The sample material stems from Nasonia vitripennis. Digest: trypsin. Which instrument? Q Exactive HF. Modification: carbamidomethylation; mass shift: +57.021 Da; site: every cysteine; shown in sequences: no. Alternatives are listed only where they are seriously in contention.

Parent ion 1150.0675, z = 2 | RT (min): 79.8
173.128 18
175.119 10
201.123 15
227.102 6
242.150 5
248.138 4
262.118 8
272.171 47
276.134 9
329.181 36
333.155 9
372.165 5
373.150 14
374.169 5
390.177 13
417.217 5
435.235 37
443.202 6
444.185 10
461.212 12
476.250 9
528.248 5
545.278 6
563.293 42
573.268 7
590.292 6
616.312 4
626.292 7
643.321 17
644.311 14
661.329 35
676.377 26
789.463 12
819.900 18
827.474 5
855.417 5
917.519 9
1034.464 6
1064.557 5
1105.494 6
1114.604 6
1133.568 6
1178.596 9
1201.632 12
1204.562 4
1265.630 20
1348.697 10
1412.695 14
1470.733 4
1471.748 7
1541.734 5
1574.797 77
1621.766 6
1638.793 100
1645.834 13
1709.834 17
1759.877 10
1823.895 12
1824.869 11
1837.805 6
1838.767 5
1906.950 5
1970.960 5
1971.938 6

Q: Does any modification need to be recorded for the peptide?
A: Yes. Modification(s): oxidation on M12.

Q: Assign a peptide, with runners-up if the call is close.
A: SIQFNAPEFSNM[Oxidation]QLIQYPR (firm)

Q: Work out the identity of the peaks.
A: 173.128 a2 | 175.119 y1 | 201.123 b2 | 227.102 PE internal | 242.150 IQ internal | 248.138 QF-CO internal | 262.118 FN internal | 272.171 y2 | 276.134 QF internal | 329.181 b3 | 333.155 FNA internal | 374.169 PEF internal | 390.177 QFN internal | 435.235 y3 | 461.212 QFNA internal | 476.250 b4 | 563.293 y4 | 573.268 b5-NH3 | 590.292 b5 | 643.321 b6-H2O | 661.329 b6 | 676.377 y5 | 789.463 y6 | 819.900 y13^2 | 855.417 y14^2 | 917.519 y7 | 1064.557 y8 | 1114.604 y9-CH4SO | 1178.596 y9 | 1201.632 y10-CH4SO | 1265.630 y10 | 1348.697 y11-CH4SO | 1412.695 y11 | 1541.734 y12 | 1574.797 y13-CH4SO | 1621.766 y13-NH3 | 1638.793 y13 | 1645.834 y14-CH4SO | 1709.834 y14 | 1759.877 y15-CH4SO | 1906.950 y16-CH4SO

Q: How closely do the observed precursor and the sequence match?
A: Theoretical m/z = 1150.0624, thus error = +4.4 ppm.

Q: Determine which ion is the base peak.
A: The peak at m/z 1638.793 comes from y13, that is, the last 13 residues (PEFSNMQLIQYPR), charge 1+.

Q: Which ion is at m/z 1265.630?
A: The ion y10 gives the peak at m/z 1265.630; it corresponds to the last 10 residues (SNMQLIQYPR), charge 1+.

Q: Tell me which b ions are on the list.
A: b2, b3, b4, b5 and b6.